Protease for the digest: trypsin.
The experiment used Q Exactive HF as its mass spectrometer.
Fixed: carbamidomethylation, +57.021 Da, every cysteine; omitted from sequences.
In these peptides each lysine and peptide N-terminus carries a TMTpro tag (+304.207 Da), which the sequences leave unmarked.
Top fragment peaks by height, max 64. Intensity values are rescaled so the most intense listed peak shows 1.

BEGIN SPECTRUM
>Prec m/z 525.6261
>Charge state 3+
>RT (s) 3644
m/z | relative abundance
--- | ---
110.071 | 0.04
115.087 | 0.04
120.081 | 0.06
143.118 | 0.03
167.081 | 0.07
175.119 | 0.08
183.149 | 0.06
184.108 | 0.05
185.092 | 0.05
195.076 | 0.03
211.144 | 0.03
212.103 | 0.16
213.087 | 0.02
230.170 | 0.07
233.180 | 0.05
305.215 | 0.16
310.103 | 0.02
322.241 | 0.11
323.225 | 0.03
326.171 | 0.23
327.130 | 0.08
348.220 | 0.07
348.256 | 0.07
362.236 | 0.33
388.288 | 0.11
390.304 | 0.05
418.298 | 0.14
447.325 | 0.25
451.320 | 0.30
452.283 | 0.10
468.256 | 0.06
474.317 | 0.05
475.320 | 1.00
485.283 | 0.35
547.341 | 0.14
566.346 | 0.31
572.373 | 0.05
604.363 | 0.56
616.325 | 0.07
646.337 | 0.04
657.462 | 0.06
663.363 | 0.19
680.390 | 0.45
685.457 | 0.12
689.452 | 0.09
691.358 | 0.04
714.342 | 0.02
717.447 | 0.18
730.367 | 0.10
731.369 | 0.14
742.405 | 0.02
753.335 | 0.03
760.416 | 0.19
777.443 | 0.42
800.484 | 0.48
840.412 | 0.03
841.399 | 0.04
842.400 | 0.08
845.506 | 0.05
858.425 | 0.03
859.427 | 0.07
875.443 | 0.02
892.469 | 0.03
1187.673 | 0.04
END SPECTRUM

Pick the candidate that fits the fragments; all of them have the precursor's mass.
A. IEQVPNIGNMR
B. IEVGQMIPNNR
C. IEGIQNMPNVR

IEGIQNMPNVR, candidate C.

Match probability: 99%
Fragment ions: 175.12 y1 | 305.22 tag ion | 390.30 a1 | 418.30 b1 | 468.26 y4-NH3 | 485.28 y4 | 547.34 b2 | 604.36 b3 | 616.33 y5 | 689.45 a4 | 717.45 b4 | 730.37 y6 | 841.40 y7-NH3 | 845.51 b5 | 858.43 y7
Likely interfering peptide: GIPLDPNDK/3 at m/z 526.31, with 451.32 y1 | 475.32 b2 | 566.35 y2 | 572.37 b3 | 680.39 y3 | 685.46 b4 | 777.44 y4 | 800.48 b5 | 892.47 y5